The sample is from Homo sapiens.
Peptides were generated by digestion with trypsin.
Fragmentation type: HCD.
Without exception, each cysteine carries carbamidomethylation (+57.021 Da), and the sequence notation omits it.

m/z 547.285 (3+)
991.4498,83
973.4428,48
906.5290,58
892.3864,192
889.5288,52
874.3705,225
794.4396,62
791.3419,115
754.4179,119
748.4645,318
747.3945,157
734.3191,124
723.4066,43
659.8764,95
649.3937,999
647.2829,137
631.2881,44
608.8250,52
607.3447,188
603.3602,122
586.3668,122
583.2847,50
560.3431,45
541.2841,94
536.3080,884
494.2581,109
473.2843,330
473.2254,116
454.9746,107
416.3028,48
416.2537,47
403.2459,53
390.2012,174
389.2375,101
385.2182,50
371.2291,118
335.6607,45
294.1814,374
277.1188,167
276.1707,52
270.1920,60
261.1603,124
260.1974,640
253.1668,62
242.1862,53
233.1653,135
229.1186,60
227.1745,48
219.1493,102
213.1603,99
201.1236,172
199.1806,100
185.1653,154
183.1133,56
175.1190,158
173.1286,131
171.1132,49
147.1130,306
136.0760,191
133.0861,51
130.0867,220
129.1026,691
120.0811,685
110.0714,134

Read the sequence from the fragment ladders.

The precursor appears at m/z 547.285 with charge 3+; its neutral mass is 1638.833 Da.

y ions, from the C-terminus, starting at water plus a proton (19.018):
y1 147.1130: +128.0952 = K
y2 260.1974: +113.0844 = L/I
y3 389.2375: +129.0401 = E
y4 536.3080: +147.0705 = F
y5 649.3937: +113.0857 = L/I
y6 748.4645: +99.0708 = V
y8 906.5290: +158.0645 = a gap consistent with A + S, or G + T
Last y ion to whole peptide (MH+): 733.31 = an unassigned stretch

b series, read from the N-terminus, beginning at a proton (1.007):
b2 270.1920: +269.1847 = a gap consistent with L/I + R
b3 385.2182: +115.0262 = D
b5 647.2829: +262.0647 = a gap consistent with D + M(+15.99), or M + M
b6 734.3191: +87.0362 = S
b7 791.3419: +57.0228 = G
b8 892.3864: +101.0445 = T
b9 991.4498: +99.0634 = V

Reading, N- to C-terminus: [269.1847]D[262.0647]SGTVLFELK (unresolved stretches are given as masses). L is written for L/I.

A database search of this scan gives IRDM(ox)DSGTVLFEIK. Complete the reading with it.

269.1847 Da is IR, whose residues add up to 269.185.
262.0647 Da is M(ox)D, whose residues add up to 262.062.
Its calculated mass is 1638.829 Da, and the precursor gives 1638.833.

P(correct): 99%
Peak identities: 120.08 = F immonium | 129.10 = y1-H2O | 130.09 = y1-NH3 | 147.11 = y1 | 173.13 = int(TV-CO) | 183.11 = int(TV-H2O) | 185.17 = int(VL-CO) | 201.12 = int(TV) | 213.16 = int(VL) | 233.17 = int(LF-CO) | 242.19 = y2-H2O | 253.17 = b2-NH3 | 260.20 = y2 | 261.16 = int(LF) | 270.19 = b2 | 277.12 = int(FE) | 371.23 = y3-H2O | 385.22 = b3 | 389.24 = y3 | 390.20 = int(LFE) | 416.25 = y7-H2O(2+) | 536.31 = y4 | 541.28 = precursor-H2O(3+) | 583.28 = b5-CH4SO | 647.28 = b5 | 649.39 = y5 | 734.32 = b6 | 748.46 = y6 | 791.34 = b7 | 874.37 = b8-H2O | 892.39 = b8 | 906.53 = y8 | 973.44 = b9-H2O | 991.45 = b9